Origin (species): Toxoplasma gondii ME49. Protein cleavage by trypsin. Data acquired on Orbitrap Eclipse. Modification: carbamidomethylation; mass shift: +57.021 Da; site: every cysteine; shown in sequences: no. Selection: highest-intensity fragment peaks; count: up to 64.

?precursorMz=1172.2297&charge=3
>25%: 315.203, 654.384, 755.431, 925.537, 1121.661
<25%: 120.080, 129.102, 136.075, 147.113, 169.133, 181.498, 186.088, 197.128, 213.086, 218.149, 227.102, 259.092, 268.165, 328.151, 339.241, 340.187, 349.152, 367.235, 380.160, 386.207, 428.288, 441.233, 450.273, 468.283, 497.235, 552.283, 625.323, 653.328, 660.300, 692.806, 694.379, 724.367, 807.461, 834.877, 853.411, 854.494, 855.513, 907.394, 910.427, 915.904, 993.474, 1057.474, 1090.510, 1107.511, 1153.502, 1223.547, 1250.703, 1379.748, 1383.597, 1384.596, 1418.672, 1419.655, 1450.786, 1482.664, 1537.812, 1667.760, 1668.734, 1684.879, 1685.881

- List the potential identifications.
  1. KFFETAEGM(+15.99)NPDVGQYFSAEEPVAVTPEIPAK	0.99

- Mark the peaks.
  315.203 -> y3 | 1121.661 -> y11 | 654.384 -> y6 | 755.431 -> y7 | 925.537 -> y9 | 268.165 -> internal-PVA | 1482.664 -> b13 | 853.411 -> b7 | 428.288 -> y4 | 1250.703 -> y12 | 468.283 -> internal-PVAVT | 169.133 -> internal-PV-28 | 1537.812 -> y15 | 1379.748 -> y13 | 854.494 -> y8 | 1057.474 -> b9 | 227.102 -> internal-EP | 1384.596 -> b12 M+1 | 1383.597 -> b12 | 1450.786 -> y14 | 367.235 -> internal-PVAV | 129.102 -> y1-18 | 340.187 -> internal-PEI | 497.235 -> internal-PDVGQ | 136.075 -> imm Y | 197.128 -> internal-PV | 213.086 -> internal-PD | 724.367 -> b6 | 147.113 -> y1 | 328.151 -> internal-TPE | 1685.881 -> y16 M+1 | 186.088 -> internal-GQ | 1107.511 -> b10-64 | 441.233 -> internal-TPEI | 993.474 -> b9-64 | 915.904 -> b16^2 | 552.283 -> b4 | 259.092 -> internal-EE | 660.300 -> internal-PDVGQY | 349.152 -> internal-GQY | 218.149 -> y2 | 1667.760 -> b15 | 120.080 -> imm F | 1153.502 -> b10-18 | 910.427 -> b8 | 907.394 -> b16-17^2 | 1684.879 -> y16 | 653.328 -> b5

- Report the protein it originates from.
  Rhoptry neck protein 4 (RON4, B6KJ32), residues 430 to 461; number of other genes with the same peptide: 1.

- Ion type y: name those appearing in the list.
  y1, y2, y3, y4, y6, y7, y8, y9, y11, y12, y13, y14, y15 and y16.

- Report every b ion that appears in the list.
  b4, b5, b6, b7, b8, b9, b12, b13, b15 and b16.